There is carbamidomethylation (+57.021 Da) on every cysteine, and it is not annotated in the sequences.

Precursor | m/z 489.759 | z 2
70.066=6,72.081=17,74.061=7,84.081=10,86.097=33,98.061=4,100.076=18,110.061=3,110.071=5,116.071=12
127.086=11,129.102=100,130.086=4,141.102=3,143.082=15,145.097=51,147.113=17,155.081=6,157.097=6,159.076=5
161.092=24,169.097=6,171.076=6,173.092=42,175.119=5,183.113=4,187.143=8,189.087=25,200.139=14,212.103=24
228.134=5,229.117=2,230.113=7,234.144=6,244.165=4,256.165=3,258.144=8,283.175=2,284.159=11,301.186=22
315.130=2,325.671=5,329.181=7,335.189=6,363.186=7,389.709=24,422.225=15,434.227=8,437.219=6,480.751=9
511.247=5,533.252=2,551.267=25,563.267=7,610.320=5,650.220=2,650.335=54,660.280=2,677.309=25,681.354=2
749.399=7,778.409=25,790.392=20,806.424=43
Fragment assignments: imm. V 72.081, imm. T 74.061, imm. K-NH3 84.081, y1-H2O 129.102, y1-NH3 130.086, a2 145.097, y1 147.113, b2-H2O 155.081, b2 173.092, b3-H2O 212.103, b3 230.113, y2 234.144, int(GVV) 256.165, int(TGV) 258.144, a4 301.186, y6++ 325.671, b4 329.181, y3 335.189, y4 422.225, precursor-H2O++ 480.751, y5-H2O 533.252, y5 551.267, y6 650.335, y7 749.399, y8 806.424
What it could be:
#1 ATGVVESTSK [high]
Modifications: none
Chemical formula: C40H71N11O17
Matched intensity: 57%
Observed mass: 977.503 Da

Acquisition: Proteins were subjected to digestion with trypsin.